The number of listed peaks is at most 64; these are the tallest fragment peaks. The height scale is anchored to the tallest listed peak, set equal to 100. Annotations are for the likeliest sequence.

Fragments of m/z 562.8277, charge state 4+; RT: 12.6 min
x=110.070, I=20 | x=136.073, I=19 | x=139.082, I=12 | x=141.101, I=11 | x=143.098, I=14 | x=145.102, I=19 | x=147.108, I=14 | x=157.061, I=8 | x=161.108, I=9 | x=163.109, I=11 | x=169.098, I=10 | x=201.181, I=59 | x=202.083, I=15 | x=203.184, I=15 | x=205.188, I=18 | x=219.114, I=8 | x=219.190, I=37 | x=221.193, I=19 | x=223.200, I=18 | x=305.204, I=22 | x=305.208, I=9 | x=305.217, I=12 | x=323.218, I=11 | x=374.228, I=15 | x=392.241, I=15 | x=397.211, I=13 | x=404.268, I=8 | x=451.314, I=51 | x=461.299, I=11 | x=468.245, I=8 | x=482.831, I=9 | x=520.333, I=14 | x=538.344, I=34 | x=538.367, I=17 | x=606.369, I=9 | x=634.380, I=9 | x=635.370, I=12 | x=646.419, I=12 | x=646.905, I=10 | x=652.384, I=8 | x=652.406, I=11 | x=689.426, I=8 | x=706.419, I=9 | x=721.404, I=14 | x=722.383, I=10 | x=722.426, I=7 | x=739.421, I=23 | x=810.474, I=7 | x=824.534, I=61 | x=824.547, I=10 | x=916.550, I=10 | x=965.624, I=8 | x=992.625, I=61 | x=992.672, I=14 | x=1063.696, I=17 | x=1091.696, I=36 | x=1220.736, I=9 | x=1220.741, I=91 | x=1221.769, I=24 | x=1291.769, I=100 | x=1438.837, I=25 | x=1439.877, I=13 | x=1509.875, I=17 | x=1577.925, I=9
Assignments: 451.31 y1 +K[iTRAQ8plex]; 538.34 y2 +S; 652.38 y3 +N; 739.42 y4 +S; 392.24 b1 +[iTRAQ8plex]-S; 824.55 b2 +K[iTRAQ8plex]; 461.30 b3^2 +P; 992.63 b4 +A; 1091.70 b5 +V; 1220.74 b6 +E; 1291.77 b7 +A; 1438.84 b8 +F; 1509.88 b9 +A; 520.33 y2-H2O; 634.38 y3-H2O; 635.37 y3-NH3; 721.40 y4-H2O; 722.38 y4-NH3; 1063.70 a5; 202.08 int. SN; 305.21 whole tag
Candidate: [iTRAQ8plex]-SK[iTRAQ8plex]PAVEAFASNSK[iTRAQ8plex] (confident)
Modifications: an iTRAQ 8-plex tag on the N-terminus, an iTRAQ 8-plex tag on K2 and an iTRAQ 8-plex tag on K13; Monoisotopic mass: 2247.2991 Da; Error: -7.7 ppm; Bonds covered: 12 of 12; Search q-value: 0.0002; Residues whose order the peaks leave open: none

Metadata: Organism of origin: Arachis hypogaea. Recorded for this sample: run type: fraction series; material: shell; extract: high-pH reversed-phase peptide fraction; itraq channels: mixed treatment conditions. The sample was digested using trypsin. Acquisition was done on TripleTOF 5600.